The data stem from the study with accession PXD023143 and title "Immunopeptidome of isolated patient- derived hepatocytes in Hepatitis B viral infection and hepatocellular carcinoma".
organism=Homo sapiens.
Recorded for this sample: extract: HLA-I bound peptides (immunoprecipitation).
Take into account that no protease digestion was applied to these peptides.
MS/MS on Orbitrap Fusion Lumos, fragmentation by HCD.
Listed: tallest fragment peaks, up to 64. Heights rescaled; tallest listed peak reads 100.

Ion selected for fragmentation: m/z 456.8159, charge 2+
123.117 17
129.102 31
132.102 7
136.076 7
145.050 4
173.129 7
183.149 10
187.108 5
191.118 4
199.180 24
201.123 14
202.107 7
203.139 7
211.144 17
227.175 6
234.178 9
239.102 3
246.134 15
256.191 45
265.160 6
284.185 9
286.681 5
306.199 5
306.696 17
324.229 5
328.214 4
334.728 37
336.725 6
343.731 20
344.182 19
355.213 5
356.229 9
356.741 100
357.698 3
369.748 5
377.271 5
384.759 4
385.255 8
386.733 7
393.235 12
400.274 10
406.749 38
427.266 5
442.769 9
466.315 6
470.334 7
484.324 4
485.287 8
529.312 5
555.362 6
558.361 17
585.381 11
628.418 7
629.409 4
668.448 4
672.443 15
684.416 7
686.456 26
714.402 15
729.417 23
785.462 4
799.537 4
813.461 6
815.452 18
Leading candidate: LLKGKQLL
Probability: 30%
Could also be: LLKNKALL, probability 25%; LLKGAKVAL, probability 10%; ILKQKGLL, probability 5%
Another sequence also explains some of the peaks.
Precursor neutral mass: 911.617 Da
Fragment ions (top candidate):
132.102  y1
199.180  a2
227.175  b2
334.728  b6++
343.731  y6++
400.274  y7++
558.361  y5
668.448  b6
686.456  y6
799.537  y7